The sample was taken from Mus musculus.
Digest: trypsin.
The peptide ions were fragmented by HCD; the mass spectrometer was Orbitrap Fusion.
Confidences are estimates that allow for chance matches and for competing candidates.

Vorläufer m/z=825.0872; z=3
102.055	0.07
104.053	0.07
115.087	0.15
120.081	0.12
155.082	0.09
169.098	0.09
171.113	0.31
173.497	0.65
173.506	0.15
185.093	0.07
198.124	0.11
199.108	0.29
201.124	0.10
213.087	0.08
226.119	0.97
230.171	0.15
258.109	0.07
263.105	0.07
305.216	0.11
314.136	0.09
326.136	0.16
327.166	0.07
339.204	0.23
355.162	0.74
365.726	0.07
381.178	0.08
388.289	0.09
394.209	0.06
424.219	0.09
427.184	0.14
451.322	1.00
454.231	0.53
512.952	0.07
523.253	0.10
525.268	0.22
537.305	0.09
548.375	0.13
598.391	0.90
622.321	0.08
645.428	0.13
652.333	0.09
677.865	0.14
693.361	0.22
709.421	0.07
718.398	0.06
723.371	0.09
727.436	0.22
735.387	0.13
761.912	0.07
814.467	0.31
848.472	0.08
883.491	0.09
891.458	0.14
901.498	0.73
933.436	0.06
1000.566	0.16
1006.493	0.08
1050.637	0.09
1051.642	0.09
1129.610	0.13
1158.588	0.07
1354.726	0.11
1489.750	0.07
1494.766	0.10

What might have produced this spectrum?
[+42.0106]-ADPTPQLDAPAPQEVSSEFK[+304.2071]
Posterior probability: 0.99

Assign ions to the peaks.
451.322	y(1)
598.391	y(2)
727.436	y(3)
814.467	y(4)
901.498	y(5)
1000.566	y(6)
1129.610	y(7)
1354.726	y(9)
677.865	y(9)++
761.912	y(11)++
326.136	b(3)
427.184	b(4)
709.421	y(3)-H2O
883.491	y(5)-H2O
933.436	b(9)-H2O
314.136	internal DPT
327.166	internal TPQ
339.204	internal PQL
355.162	internal PQE
394.209	internal PAPQ
424.219	internal PTPQ
454.231	internal PQLD
523.253	internal PAPQE
525.268	internal PQLDA
537.305	internal PTPQL
622.321	internal PQLDAP
652.333	internal PTPQLD
102.055	Imm-E
120.081	Imm-F
305.216	intact tag

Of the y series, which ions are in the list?
y1, y2, y3, y4, y5, y6, y7, y9 and y11.

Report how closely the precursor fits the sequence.
Computed m/z 825.0854, giving +2.1 ppm error.

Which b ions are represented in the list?
b3 and b4.

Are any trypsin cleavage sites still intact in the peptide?
Zero.